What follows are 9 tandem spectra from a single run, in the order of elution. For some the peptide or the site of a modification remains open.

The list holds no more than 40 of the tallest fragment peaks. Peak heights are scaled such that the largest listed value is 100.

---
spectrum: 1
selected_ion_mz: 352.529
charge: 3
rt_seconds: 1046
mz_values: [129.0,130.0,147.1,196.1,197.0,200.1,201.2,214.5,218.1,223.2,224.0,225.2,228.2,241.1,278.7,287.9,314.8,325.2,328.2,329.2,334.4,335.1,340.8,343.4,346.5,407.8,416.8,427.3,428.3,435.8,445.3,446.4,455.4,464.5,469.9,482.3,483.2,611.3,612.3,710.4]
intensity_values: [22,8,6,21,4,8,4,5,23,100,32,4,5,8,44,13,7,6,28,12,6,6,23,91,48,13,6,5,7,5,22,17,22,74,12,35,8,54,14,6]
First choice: QLEEE(-18.01)VKAK (75%); else QLEE(-18.01)EVKAK (5%)
Annotation (top candidate): y1-H2O at 129.0, y1 at 147.1, y2-H2O at 200.1, y2 at 218.1, y4++ at 223.2, y5++ at 278.7, y3-H2O at 328.2, y6-H2O++ at 334.4, y6++ or a3 at 343.4, y7++ at 407.8, y4-NH3 at 428.3, y4 at 445.3, b8++ or y8-H2O++ at 455.4, y8++ at 464.5, b5 at 611.3, b5 iso1 at 612.3, b6 at 710.4

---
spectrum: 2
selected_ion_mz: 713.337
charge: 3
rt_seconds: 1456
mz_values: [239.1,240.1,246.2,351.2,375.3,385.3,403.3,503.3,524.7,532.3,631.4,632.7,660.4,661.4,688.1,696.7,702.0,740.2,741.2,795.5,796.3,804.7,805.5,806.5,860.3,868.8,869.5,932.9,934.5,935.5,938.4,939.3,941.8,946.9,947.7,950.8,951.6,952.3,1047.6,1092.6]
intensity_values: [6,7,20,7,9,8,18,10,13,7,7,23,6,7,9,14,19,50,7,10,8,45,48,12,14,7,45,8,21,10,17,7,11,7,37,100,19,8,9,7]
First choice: unidentified

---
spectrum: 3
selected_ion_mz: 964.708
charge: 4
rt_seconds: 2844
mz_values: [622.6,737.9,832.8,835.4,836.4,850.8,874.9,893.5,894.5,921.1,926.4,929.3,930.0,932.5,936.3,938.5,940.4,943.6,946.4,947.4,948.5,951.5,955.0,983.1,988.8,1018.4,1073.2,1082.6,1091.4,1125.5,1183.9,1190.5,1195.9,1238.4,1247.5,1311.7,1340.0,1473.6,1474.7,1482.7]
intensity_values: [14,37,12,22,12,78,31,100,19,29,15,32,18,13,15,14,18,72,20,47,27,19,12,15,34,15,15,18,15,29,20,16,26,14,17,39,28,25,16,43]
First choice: AQINHNIAMQN(+0.98)GRVDGSNLEGGSQQGPSTPPNTPDPR (40%); else AQINHN(+0.98)IAMQNGRVDGSNLEGGSQQGPSTPPNTPDPR (10%); else AQIN(+0.98)HNIAMQNGRVDGSNLEGGSQQGPSTPPNTPDPR (5%); else AQINHNIAMQNGRVDGSN(+0.98)LEGGSQQGPSTPPNTPDPR (5%)
Annotation (top candidate): y8 at 893.5, y8 iso1 at 894.5, b29+++ at 988.8, b19++ at 1018.4, b20++ at 1082.6, b32+++ at 1091.4, b35+++ or y24-NH3++ at 1195.9, b24++ at 1247.5, b26++ at 1340.0, b29++ at 1482.7

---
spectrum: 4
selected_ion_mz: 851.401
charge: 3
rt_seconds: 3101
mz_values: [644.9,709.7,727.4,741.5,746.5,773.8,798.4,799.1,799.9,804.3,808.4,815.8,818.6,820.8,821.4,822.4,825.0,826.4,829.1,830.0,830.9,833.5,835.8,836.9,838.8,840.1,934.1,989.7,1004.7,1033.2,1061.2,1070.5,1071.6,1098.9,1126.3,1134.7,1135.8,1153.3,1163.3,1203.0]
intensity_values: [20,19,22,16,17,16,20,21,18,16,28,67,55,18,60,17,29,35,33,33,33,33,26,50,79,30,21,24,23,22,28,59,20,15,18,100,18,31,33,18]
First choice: no peptide assigned

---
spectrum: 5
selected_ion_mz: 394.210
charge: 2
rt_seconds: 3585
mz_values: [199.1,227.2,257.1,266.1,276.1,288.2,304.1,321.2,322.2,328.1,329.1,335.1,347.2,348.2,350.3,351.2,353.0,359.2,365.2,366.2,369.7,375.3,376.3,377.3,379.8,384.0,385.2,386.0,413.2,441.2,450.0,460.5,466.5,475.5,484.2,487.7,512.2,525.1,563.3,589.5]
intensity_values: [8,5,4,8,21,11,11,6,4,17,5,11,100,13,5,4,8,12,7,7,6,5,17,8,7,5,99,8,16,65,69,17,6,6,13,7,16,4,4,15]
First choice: C(+39.99)LALATR (55%)
Annotation: b2 at 257.1, y5++ at 266.1, y2 at 276.1, b3 at 328.1, y3 at 347.2, precursor-H2O++ at 385.2, a4 at 413.2, b4 at 441.2, a5 at 484.2, b5 at 512.2

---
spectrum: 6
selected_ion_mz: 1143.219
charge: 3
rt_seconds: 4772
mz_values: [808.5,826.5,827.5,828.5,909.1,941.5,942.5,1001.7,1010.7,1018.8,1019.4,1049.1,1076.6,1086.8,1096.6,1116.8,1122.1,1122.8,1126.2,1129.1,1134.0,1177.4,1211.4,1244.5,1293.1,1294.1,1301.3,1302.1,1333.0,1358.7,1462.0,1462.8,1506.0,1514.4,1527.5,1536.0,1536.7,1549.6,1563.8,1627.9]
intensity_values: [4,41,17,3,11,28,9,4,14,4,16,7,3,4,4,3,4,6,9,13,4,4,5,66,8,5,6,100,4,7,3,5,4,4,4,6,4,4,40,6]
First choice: none found

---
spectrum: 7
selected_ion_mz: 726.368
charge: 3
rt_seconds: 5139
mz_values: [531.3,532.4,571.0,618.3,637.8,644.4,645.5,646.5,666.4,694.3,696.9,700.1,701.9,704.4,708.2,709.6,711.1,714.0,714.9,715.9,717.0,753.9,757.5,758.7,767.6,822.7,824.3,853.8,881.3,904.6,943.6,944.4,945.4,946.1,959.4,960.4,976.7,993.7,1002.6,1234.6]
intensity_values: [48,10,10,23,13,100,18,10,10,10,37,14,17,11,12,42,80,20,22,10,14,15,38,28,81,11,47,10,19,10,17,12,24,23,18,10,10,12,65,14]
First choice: LEQAEK(+57.02)GYEEWLLNEIR (25%); else (+57.02)-LEQAEKGYEEWLLNEIR (20%); else LEQAE(+57.02)KGYEEWLLNEIR (10%); else LE(+57.02)QAEKGYEEWLLNEIR (5%)
Annotation (top candidate): y4 at 531.3, y4 iso1 at 532.4, y5 at 644.4, y5 iso1 at 645.5, b11-H2O++ at 701.9, b11++ at 711.1, y6 at 757.5, b12++ at 767.6, b13++ at 824.3, b14++ at 881.3, y7 at 943.6, b15++ at 945.4, b10 at 1234.6

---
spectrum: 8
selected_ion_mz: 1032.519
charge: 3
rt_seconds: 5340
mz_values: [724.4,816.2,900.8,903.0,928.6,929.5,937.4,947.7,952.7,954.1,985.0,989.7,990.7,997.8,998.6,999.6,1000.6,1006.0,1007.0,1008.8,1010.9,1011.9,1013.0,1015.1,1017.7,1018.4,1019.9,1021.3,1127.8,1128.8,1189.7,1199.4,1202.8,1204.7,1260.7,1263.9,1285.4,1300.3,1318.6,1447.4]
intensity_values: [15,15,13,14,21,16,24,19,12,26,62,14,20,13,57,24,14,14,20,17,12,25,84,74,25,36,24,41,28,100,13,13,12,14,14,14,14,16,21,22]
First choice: no reliable match

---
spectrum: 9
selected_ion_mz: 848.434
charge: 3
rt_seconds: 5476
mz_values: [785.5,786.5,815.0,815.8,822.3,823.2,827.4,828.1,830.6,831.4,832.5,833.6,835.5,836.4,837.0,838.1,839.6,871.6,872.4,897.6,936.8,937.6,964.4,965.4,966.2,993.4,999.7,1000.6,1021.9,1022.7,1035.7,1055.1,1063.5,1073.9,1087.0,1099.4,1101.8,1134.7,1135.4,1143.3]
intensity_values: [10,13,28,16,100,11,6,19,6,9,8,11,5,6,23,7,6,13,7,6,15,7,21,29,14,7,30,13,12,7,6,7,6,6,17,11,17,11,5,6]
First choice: QFAAQANAIGPWIQNK(+57.02)MEEIAR (10%); else QFAAQANAIGPWIQNKM(+57.02)EEIAR (10%); else QFAAQANAIGPWIQNKMEE(+57.02)IAR (5%); else QFAAQANAIGPWIQNKME(+57.02)EIAR (5%)
Annotation (top candidate): y12++ at 786.5, y13++ at 815.0, y14++ at 871.6, y16++ or b17++ at 964.4, y17++ at 999.7, y18++ at 1063.5, y19++ at 1099.4, y20++ at 1134.7

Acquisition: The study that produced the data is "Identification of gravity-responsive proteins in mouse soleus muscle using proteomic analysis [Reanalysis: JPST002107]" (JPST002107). The sample under study is from Mus musculus. Proteomic study of mouse soleus muscle under altered gravity (spaceflight, hypergravity and hindlimb unloading) to find gravity-responsive proteins linked to muscle and bone loss. Muscles from male C57BL/6J mice were analysed against matched controls, and soluble and insoluble protein fractions appear to have been measured separately. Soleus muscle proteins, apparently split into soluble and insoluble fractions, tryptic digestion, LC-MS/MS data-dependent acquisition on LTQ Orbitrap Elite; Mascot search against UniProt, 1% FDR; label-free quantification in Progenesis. Recorded for this sample: strain: C57BL/6J; material: soleus muscle; treatment: hindlimb unloading. Proteins were subjected to digestion with trypsin. Spectrometer: LTQ Orbitrap Elite. Fragment masses are of low resolution, good to about 0.5 m/z.